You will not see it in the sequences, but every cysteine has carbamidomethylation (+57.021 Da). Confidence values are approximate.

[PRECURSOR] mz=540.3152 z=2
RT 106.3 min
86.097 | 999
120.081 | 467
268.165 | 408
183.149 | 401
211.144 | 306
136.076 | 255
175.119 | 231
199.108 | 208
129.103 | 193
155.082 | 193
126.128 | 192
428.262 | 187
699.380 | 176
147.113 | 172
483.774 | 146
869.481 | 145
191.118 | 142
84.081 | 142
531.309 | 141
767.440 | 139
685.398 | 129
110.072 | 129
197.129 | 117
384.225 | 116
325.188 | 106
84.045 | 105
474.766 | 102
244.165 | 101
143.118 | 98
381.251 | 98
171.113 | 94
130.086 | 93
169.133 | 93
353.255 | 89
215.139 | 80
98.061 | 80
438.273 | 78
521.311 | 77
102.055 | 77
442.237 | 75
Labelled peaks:
84.045,E-H2O immonium
86.097,L/I immonium
102.055,E immonium
143.118,a2
171.113,b2
175.119,y1
268.165,b3
353.255,a4
381.251,b4
438.273,b5
531.309,precursor-H2O^2+
699.380,y6
Call: VAPLGPEQLR (very likely, 95%)
Precursor mass error: +2.2 ppm
Matched intensity: 36%
Bond coverage: 5 of 9
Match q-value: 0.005
Protein: Isoform 3 of Zinc finger protein 839 (ZNF839, A8K0R7-5)
Location: 33-42
Organism: Homo sapiens
Measured neutral mass: 1078.616 Da
Order taken from the database: V1-A2, P6-L9

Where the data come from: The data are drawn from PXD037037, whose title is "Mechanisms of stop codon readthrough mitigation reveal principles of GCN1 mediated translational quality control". Organisms in this study: Caenorhabditis elegans and Homo sapiens. Proteins were cut into peptides with trypsin. How were the spectra acquired? On Q Exactive HF, using HCD.